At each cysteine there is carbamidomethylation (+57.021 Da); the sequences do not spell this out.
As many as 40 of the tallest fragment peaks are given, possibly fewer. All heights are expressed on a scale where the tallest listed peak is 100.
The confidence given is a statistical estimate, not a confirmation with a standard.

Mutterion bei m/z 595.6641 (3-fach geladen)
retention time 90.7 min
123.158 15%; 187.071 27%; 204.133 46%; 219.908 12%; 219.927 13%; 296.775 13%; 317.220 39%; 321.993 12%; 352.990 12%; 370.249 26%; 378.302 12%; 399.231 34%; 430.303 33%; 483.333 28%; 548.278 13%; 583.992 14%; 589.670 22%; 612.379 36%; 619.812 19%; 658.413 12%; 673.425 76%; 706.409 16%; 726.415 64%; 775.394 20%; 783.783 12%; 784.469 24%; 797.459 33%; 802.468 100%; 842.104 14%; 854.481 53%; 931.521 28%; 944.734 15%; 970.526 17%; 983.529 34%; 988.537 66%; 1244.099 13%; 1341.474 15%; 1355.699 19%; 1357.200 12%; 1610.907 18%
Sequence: KQIIENAGEEGSVIIGK
Match confidence: almost certain
Modifications: none
Elemental formula: C77H133N21O27
Theoretical neutral mass: 1783.9680 Da
Precursor error: +1.4 ppm
Bond coverage: 11 of 16
From protein: Heat shock protein 60, mitochondrial (HSP60, P19882)
Cleavage: one end was not made by the enzyme
Residues the ladder does not order: K1-I3, G11-V13, G16-K17
Peak identities:
204.133	y2
317.220	y3
430.303	y4
673.425	y7
802.468	y8
931.521	y9
988.537	y10
370.249	b3
483.333	b4
612.379	b5
726.415	b6
797.459	b7
399.231	b7 2+
854.481	b8
983.529	b9
1355.699	b13
784.469	y8-H2O
970.526	y10-H2O
548.278	b10-NH3 2+
619.812	b12-H2O 2+
589.670	parent-H2O 3+
187.071	internal GE

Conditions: Sampled organism(s): Saccharomyces cerevisiae. Sample details: material: mitochondria (mitoplasts); genotype: wild type; extract: anti-succinyllysine enrichment. Proteolysis was carried out with trypsin. Spectra from LTQ Orbitrap Elite, fragmentation method HCD.